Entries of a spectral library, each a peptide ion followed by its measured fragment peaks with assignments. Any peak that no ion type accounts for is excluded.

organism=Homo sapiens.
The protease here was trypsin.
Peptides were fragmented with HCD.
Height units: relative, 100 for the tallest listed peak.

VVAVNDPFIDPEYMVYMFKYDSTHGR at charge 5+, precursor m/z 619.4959
102.055	11	E immonium
104.053	19	M immonium
120.081	100	F immonium
136.075	43	Y immonium
143.118	19	int(VA-CO)
171.112	16	int(VA)
171.149	56	a(2)+
175.119	10	y(1)+
185.091	18	int(DP-CO)
199.107	28	int(PE-CO)
199.144	32	b(2)+
201.123	10	int(ID-CO)
213.086	14	int(DP)
217.133	18	int(PF-CO)
227.102	39	int(PE)
229.118	14	int(ID)
232.140	9	y(2)+
245.128	16	int(PF)
267.116	13	int(YM-CO)
270.181	24	b(3)+
276.171	10	int(FK)
295.111	14	int(YM)
342.129	19	int(DPE)
369.248	7	b(4)+
390.164	20	int(PEY)
394.179	13	int(YMV)
400.185	15	int(AVND)
473.240	21	int(DPFI)
482.234	13	y(8)++
521.207	8	int(PEYM)
555.770	15	y(9)++
557.278	27	y(5)+
580.308	11	b(6)-H2O+
598.319	28	b(6)+
621.288	25	y(10)++
672.304	23	y(6)+
675.304	36	y(16)+++
695.365	7	b(7)+
702.820	45	y(11)++
752.353	29	y(12)++
783.332	7	int(PEYMVY)
817.872	29	y(13)++
835.367	47	y(7)+
842.441	19	b(8)+
899.407	36	y(14)++
963.464	23	y(8)+
963.928	18	y(15)++
964.438	24	y(15)++ isotope
1012.457	18	y(16)++
1012.958	26	y(16)++ isotope
1069.959	8	y(17)++
1110.529	19	y(9)+
1241.566	11	y(10)+
1404.644	11	y(11)+
P(correct): 0.99

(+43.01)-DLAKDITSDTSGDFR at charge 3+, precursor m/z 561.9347
189.086	12	int(TS)
203.066	6	int(SD)
217.081	7	int(DT)
286.103	7	int(TSD-H2O)
291.137	8	y(5)++
304.113	9	int(TSD)
322.186	78	y(2)+
332.655	9	y(6)-H2O++
341.659	11	y(6)++
390.167	8	y(7)-H2O++
391.709	7	b(7)-H2O++
400.716	14	b(7)++
433.685	14	y(8)-H2O++
435.226	8	b(8)-H2O++
437.212	7	y(3)+
492.740	14	b(9)-H2O++
494.234	67	y(4)+
501.744	19	b(9)++
543.264	17	b(10)-H2O++
552.268	30	b(10)++
555.931	54	precursor-H2O+++
581.266	100	y(5)+
586.293	9	b(5)+
586.781	13	b(11)-H2O++
672.798	6	b(13)-H2O++
682.313	60	y(6)+
699.377	30	b(6)+
746.342	8	b(14)-H2O++
755.348	47	b(14)++
779.327	8	y(7)-H2O+
782.413	6	b(7)-H2O+
797.341	33	y(7)+
800.424	36	b(7)+
866.360	13	y(8)-H2O+
884.371	44	y(8)+
887.458	15	b(8)+
985.418	10	y(9)+
1002.482	28	b(9)+
P(correct): 0.90

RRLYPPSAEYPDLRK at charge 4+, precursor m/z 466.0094
136.076	50	Y immonium
185.092	1	int(PS)
201.087	1	int(AE)
208.653	2	y(3)++
213.087	3	int(PD)
270.193	1	int(RL)
295.183	2	b(4)++
303.214	1	y(2)+
305.688	2	y(5)-H2O++
314.693	25	y(5)++
335.199	1	b(5)-NH3++
343.709	3	b(5)++
392.235	2	b(6)++
396.225	4	y(6)++
399.271	1	y(3)-NH3+
416.298	36	y(3)+
426.746	8	b(7)-H2O++
435.751	13	b(7)++
462.266	1	b(8)-H2O++
471.270	30	b(8)++
482.274	1	int(PDLR)
514.298	2	y(4)-NH3+
526.787	1	b(9)-H2O++
527.281	2	b(9)-NH3++
531.326	16	y(4)+
535.792	100	b(9)++
572.331	5	b(4)-NH3+
589.357	2	b(4)+
610.367	2	y(5)-H2O+
611.357	2	y(5)-NH3+
617.323	8	b(10)++
628.379	42	y(5)+
723.362	2	b(12)++
791.442	4	y(6)+
853.472	1	b(7)-NH3+
924.506	1	b(8)-NH3+
1070.572	1	b(9)+
P(correct): 0.99

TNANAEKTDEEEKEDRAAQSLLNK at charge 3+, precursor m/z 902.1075
129.103	51	y(1)-H2O+
130.086	8	y(1)-NH3+
147.113	16	y(1)+
186.087	8	int(NA)
216.098	47	b(2)+
244.130	18	y(2)-NH3+
261.156	60	y(2)+
287.135	26	b(3)+
374.240	8	y(3)+
401.183	9	b(4)+
472.214	15	b(5)+
500.804	8	y(9)++
558.315	5	y(10)++
584.233	8	b(6)-NH3+
830.406	17	b(8)+
896.114	5	precursor-H2O+++
896.430	51	precursor-NH3+++
896.766	100	precursor-NH3+++ isotope
937.959	5	y(16)++
988.481	24	y(17)++
1052.529	16	y(18)++
1053.029	23	y(18)++ isotope
1109.500	8	b(20)++
1117.043	20	y(19)++
1117.551	33	y(19)++ isotope
1152.556	14	y(20)++
1153.065	25	y(20)++ isotope
1166.042	22	b(21)++
1209.575	19	y(21)++
1222.567	18	b(22)++
1279.601	6	b(23)++
P(correct): 0.99